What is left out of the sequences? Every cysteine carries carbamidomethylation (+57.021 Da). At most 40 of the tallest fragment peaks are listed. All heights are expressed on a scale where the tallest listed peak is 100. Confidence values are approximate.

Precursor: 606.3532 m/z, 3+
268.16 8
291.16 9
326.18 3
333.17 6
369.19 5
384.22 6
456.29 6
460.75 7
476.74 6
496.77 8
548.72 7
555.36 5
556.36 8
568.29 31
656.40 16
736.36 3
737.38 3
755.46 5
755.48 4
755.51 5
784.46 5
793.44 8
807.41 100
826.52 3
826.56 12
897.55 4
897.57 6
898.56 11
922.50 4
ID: HGLPYPAALAAVTLVPAR
Posterior probability: 0.90
Modifications: none
Theoretical neutral mass: 1816.0359 Da
Mass error: +1.0 ppm
Cleavages seen: 8 of 17
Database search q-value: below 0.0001
Protein match: Imidazolonepropionase related amidohydrolase (CCNA_02051, A0A0H3C8U8)
Location: 364-381
Taxon: Caulobacter vibrioides
Observed mass: 1816.038 Da
Peaks accounted for: 807.41 b8+ | 568.29 b5+ | 656.40 y6+ | 460.75 b9++ | 555.36 y5+ | 755.46 y15++ | 755.48 y7+ | 897.55 y9+ | 826.52 y8+ | 326.18 y3-NH3+

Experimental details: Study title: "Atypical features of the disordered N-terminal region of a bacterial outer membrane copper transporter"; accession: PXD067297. The specimen is from Caulobacter vibrioides NA1000. Sample details: strain: NA1000; medium: PYE. The peptides result from digestion with trypsin. Instrument for these spectra: timsTOF Pro.